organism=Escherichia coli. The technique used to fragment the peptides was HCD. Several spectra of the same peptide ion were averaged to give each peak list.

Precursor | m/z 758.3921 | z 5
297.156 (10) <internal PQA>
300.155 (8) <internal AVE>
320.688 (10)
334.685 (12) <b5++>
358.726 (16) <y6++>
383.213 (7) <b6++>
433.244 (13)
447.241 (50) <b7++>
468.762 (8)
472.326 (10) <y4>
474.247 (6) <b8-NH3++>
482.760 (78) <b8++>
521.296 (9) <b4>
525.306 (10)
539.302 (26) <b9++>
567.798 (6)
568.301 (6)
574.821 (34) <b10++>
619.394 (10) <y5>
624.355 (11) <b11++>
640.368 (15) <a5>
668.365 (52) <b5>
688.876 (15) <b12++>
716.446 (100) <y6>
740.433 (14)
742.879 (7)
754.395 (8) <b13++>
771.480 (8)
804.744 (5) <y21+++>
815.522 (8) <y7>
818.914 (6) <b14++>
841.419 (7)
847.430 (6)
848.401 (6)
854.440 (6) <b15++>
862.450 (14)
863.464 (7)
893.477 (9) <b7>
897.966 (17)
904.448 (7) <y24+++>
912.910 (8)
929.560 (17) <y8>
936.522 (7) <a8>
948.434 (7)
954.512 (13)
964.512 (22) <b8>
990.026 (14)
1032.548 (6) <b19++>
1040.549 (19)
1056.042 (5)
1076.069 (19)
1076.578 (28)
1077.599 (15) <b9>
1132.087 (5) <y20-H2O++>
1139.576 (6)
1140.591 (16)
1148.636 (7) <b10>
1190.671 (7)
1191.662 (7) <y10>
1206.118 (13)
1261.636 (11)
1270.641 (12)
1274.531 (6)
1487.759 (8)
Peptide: IRHNFPQAIAVEMEATAIAHVC[Carbamidomethyl]HN[Deamidated]FNVPFVVVR, confident, 99%
Chemical formula: C171H263N49O45S2
Bonds covered: 19 of 32
Source protein: 5'-methylthioadenosine/S-adenosylhomocysteine nucleosidase (mtnN, P0AF12)
Location: 161-193
Species: Escherichia coli